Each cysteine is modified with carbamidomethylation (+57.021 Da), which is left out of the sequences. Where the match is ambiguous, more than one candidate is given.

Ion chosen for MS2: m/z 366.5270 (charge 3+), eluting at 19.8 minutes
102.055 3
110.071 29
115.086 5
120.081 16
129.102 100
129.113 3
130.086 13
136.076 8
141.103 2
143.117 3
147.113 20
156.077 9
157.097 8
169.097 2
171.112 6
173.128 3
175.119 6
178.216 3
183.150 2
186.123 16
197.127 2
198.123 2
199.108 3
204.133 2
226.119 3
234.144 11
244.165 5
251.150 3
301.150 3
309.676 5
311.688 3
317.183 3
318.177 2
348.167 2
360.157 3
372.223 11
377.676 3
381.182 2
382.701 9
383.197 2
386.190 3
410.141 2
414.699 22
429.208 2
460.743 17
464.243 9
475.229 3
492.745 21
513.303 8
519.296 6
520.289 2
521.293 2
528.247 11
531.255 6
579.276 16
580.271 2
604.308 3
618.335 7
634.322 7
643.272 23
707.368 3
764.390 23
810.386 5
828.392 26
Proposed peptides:
  IGVGKDFM(ox)SK, probability 0.99
Modified residues: oxidation on M8 | Calculated mass: 1096.5587 Da | Precursor error: +0.4 ppm | Explained intensity: 66% | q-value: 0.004 | Termini: one end was not made by the enzyme | Order taken from the database: none
Peak identities: y1 147.113 | y2 234.144 | y3 381.182 | y4 528.247 | y5 643.272 | y6^2 386.190 | y7 828.392 | y7^2 414.699 | y9^2 492.745 | b2 171.112 | y1-H2O 129.102 | y1-NH3 130.086 | y3-CH4SO 317.183 | y4-CH4SO 464.243 | y5-CH4SO 579.276 | y6-CH4SO 707.368 | y6-NH3^2 377.676 | y7-CH4SO 764.390 | y7-H2O 810.386 | y7-CH4SO^2 382.701 | y9-CH4SO^2 460.743 | a2 143.117 | int. GKD 301.150 | int. DFM(ox) 410.141 | imm F 120.081 | y7-CH4SO^2 isotope 383.197 | y5-CH4SO isotope 580.271

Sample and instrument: Experimental condition: run type: standard; material: synthetic tryptic peptide pool. Fragmentation was carried out by HCD, with Orbitrap Fusion ETD as the instrument. These are synthetic peptides, not a digest.